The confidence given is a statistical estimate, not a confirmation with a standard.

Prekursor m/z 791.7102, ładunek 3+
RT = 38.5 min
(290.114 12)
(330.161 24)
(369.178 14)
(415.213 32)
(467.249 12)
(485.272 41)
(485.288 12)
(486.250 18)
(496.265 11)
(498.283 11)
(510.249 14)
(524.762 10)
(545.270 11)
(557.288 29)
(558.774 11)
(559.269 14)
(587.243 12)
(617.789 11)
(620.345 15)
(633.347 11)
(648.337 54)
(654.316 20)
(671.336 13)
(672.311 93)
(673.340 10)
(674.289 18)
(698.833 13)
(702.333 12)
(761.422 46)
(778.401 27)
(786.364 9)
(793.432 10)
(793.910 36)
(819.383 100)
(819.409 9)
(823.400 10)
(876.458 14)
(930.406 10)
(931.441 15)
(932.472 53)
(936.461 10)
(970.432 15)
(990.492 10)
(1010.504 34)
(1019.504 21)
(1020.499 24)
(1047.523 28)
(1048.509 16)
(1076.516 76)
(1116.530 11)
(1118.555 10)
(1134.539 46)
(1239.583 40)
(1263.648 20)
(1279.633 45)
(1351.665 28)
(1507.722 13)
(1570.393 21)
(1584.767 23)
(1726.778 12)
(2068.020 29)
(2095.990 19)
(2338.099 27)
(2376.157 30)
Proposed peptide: KGDALYLNDGSYGSLFDAAHMK (confident, 99%)
Formula: C105H157N27O34S
Precursor error: -0.8 ppm
Share of listed intensity explained: 55%
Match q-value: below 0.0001
Order not fixed by the main ion series: K1-L5, N8-D9, M21-K22
What each peak is:
415.21	y_3+
485.27	b_5+
486.25	y_4+
510.25	y_9++
557.29	y_5+
558.77	b_11-H2O++
559.27	b_11-NH3++
620.35	a_6+
648.34	b_6+
654.32	y_6-H2O+
672.31	y_6+
761.42	b_7+
819.38	y_7+
932.47	y_8+
990.49	b_9+
1019.50	y_9+
1020.50	y_9+ 13C
1047.52	b_10+
1048.51	b_20++
1076.52	y_10+
1116.53	b_11-H2O+
1134.54	b_11+
1239.58	y_11+
2095.99	b_20+

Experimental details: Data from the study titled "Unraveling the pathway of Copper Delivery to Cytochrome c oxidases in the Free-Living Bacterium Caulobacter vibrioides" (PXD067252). The sample derives from Caulobacter vibrioides NA1000. The sample: strain: NA1000; material: whole cells. The digest was prepared with trypsin. What were the spectra measured on? timsTOF Pro.